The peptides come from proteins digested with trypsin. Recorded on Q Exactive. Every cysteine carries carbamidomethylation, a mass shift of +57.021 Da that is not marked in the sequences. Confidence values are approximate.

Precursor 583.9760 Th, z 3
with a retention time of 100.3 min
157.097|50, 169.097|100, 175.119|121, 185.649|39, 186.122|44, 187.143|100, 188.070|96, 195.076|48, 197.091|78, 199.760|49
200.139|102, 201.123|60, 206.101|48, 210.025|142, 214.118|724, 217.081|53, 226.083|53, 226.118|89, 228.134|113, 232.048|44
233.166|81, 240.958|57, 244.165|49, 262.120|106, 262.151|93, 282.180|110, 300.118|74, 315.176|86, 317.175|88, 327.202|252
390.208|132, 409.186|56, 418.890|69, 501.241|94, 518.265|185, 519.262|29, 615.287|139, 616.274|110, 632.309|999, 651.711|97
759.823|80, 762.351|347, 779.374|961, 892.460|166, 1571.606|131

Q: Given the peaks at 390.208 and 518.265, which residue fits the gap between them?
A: The step is 128.057; glutamine (Q) has residue mass 128.059 and matches it.

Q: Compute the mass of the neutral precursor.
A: 1748.906 Da, the result of (m/z minus 1.00728) times 3.

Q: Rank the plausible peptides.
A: VNILSETTLFNQQSR [very high, 99%]

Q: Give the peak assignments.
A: 175.119 y1, 186.122 a2, 197.091 b2-NH3, 200.139 internal NI-CO, 201.123 internal LS, 214.118 b2, 217.081 internal SE, 228.134 internal NI, 262.120 internal FN, 262.151 y2, 327.202 b3, 390.208 y3, 501.241 y4-NH3, 518.265 y4, 615.287 y5-NH3, 632.309 y5, 762.351 y6-NH3, 779.374 y6, 892.460 y7

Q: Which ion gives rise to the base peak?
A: The ion y5 accounts for m/z 632.309: the last 5 residues (NQQSR), charge 1+.